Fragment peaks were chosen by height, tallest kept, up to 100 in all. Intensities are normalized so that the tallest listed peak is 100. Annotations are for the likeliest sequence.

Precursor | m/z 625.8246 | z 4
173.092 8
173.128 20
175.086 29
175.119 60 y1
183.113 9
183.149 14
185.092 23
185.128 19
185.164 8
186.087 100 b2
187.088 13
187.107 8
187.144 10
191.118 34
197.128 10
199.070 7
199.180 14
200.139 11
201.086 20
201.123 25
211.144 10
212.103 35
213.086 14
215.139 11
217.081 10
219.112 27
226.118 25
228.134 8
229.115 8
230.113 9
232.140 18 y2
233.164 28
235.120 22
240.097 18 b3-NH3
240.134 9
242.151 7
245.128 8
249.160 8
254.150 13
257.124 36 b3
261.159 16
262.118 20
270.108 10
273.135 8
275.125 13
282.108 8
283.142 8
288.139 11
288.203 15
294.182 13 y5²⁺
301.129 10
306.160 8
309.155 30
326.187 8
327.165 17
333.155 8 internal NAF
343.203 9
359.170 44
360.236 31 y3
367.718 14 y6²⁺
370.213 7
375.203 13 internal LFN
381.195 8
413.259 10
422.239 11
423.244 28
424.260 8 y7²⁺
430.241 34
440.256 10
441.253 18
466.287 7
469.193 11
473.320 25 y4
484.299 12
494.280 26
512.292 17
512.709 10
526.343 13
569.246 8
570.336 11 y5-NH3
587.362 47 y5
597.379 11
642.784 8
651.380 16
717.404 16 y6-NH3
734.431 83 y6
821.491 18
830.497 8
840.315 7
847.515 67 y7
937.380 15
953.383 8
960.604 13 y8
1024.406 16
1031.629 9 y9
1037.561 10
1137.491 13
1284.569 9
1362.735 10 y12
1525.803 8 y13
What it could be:
1. ANAFLSPHHYDSEAILFNIKGR (prob. 99%)
Modifications: none
Elemental formula: C114H170N32O32
Theoretical neutral mass: 2499.2659 Da
Precursor mass error: +1.4 ppm
Cleavages seen: 13 of 21

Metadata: The enzyme used for digestion was trypsin. Fragmentation was done with HCD.